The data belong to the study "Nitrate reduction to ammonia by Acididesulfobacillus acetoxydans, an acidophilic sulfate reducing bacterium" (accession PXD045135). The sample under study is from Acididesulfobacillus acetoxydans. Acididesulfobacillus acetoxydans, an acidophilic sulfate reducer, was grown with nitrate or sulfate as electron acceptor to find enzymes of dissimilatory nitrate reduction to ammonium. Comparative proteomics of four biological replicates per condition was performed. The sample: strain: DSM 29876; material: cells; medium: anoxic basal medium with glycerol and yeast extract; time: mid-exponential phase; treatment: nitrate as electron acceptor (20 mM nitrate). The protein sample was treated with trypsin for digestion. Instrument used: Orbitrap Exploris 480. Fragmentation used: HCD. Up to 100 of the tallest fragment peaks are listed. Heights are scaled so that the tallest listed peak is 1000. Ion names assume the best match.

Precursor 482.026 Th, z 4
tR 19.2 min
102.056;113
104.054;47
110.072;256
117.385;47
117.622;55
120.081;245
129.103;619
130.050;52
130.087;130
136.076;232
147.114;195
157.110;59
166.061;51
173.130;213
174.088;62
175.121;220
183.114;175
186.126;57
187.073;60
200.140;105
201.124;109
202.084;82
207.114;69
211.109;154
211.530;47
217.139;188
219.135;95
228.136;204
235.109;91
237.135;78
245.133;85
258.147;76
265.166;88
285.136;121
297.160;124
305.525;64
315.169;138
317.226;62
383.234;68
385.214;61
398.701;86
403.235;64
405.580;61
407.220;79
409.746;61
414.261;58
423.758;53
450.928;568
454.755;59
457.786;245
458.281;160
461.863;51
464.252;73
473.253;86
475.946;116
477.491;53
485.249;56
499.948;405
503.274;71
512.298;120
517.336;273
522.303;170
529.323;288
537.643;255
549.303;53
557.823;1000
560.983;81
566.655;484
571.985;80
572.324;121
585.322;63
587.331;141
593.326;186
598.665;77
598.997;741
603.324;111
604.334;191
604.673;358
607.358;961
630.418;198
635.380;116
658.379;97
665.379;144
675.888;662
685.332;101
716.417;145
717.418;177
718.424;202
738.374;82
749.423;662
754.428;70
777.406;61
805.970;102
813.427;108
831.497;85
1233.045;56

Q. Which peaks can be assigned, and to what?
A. 557.82 is y10 2+; 607.36 is y11 2+; 675.89 is y12 2+; 749.42 is y13 2+; 450.93 is y12 3+; 566.66 is y15 3+; 499.95 is y13 3+; 604.67 is y16 3+; 529.32 is y4; 110.07 is immonium H; 537.64 is y14 3+; 120.08 is immonium F; 457.79 is y8 2+; 175.12 is y1; 173.13 is int SL-CO; 228.14 is b2; 183.11 is int SL-H2O; 522.30 is y9 2+; 211.11 is b2-NH3; 315.17 is b3; 297.16 is b3-H2O; 285.14 is int FH; 512.30 is y4-NH3; 102.06 is immonium E; 201.12 is int SL; 200.14 is a2; 805.97 is y14 2+; 265.17 is y4 2+; 202.08 is int NS; 237.14 is int HV; 305.53 is y8 3+; 174.09 is int NS-CO; 157.11 is y1-H2O; 414.26 is y7 2+; 186.13 is int GK; 549.30 is y10-NH3 2+

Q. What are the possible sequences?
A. LNSLFHVAESGKIPTRR, confident

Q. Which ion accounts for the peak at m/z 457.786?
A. Ion: y8 2+. m/z: 457.786. Corresponds to the last 8 residues (SGKIPTRR), charge 2+.

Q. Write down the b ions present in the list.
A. b2 and b3.

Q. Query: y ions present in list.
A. y1, y4, y7, y8, y9, y10, y11, y12, y13, y14, y15 and y16.